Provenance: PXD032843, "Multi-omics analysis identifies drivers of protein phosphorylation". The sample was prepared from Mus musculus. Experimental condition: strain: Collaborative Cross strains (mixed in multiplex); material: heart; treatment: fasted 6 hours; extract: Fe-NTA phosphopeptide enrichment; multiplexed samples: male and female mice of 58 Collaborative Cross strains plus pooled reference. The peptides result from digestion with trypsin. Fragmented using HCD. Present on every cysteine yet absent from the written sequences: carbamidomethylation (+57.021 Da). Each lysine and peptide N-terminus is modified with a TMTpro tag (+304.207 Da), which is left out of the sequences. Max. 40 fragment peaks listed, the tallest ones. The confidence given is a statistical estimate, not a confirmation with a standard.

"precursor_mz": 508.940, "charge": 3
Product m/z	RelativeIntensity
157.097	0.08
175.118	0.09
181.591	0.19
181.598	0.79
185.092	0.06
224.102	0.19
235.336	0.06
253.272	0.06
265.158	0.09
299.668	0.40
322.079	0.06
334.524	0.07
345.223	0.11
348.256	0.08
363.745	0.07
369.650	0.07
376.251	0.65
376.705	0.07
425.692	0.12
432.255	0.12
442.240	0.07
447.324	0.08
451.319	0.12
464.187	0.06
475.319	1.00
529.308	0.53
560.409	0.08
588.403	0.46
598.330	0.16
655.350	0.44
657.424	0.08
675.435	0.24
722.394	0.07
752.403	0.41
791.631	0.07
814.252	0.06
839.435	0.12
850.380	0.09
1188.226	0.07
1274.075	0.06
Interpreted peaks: 175.118 y1 +R, 345.223 y3 +LG, 432.255 y4 +S, 529.308 y5 +P, 265.158 y5++, 850.380 y8 +PGS[Phospho], 425.692 y8++, 376.251 b1 +A, 475.319 b2 +V, 588.403 b3 +I, 675.435 b4 +S, 598.330 y6-H3PO4, 299.668 y6-H3PO4++, 655.350 y7-H3PO4, 752.403 y8-H3PO4, 376.705 y8-H3PO4++, 839.435 y9-H3PO4, 657.424 b4-H2O, 348.256 a1, 447.324 a2, 560.409 a3, 157.097 internal SP-CO, 185.092 internal SP, 322.079 internal PGS[Phospho]
Top hit: AVISPGS[Phospho]PSLGR, 99%
Matched intensity: 73%; Cleavages seen: 8 of 11; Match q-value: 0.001; Neutral mass: 1523.798 Da